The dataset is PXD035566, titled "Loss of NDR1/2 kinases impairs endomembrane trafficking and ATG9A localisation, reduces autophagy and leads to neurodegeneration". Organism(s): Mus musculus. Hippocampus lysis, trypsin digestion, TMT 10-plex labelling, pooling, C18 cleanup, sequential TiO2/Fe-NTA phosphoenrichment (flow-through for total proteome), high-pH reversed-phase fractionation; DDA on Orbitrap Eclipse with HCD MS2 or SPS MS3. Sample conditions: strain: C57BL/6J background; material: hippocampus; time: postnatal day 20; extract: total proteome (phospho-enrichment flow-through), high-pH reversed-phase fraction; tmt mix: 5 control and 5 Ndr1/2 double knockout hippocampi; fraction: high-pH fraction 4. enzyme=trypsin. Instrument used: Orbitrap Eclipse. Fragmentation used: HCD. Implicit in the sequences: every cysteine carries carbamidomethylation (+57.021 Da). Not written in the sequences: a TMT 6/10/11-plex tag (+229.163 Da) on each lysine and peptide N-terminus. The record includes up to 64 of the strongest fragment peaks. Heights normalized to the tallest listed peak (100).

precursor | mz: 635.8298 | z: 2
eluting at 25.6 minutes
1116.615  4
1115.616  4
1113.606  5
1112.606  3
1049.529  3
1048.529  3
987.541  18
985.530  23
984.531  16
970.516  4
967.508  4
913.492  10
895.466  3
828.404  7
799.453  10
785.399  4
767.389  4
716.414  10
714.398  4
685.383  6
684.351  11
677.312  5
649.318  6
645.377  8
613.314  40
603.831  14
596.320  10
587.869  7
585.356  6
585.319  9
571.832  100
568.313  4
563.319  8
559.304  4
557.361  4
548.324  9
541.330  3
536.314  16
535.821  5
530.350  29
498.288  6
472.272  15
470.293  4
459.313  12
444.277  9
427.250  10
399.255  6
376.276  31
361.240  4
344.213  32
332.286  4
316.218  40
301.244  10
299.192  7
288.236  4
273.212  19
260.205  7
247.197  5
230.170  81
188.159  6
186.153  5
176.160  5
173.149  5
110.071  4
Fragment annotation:
intact tag 230.170
a1 316.218
b1 344.213
y1 376.276
b2-CH4SO 427.250
y2-CH4SO 459.313
b3-CH4SO 498.288
y3-CH4SO 530.350
precursor-CH4SO^2 603.831
b4-CH4SO 613.314
y4-CH4SO 645.377
a4 649.318
b4 677.312
b5-CH4SO 684.351
y5-CH4SO 716.414
Likeliest peptide: NM(+15.99)ADAM(+15.99)K
Confidence in the match: 90%
Modified residues: oxidation on M2 and oxidation on M6; Monoisotopic mass: 1269.6463 Da; Error: -1.0 ppm; Matched intensity: 43%; Backbone bonds with an ion: 3 of 6; Protein match: ATP-citrate synthase (Acly, Q91V92); Taxon: Mus musculus; Observed mass: 1269.645 Da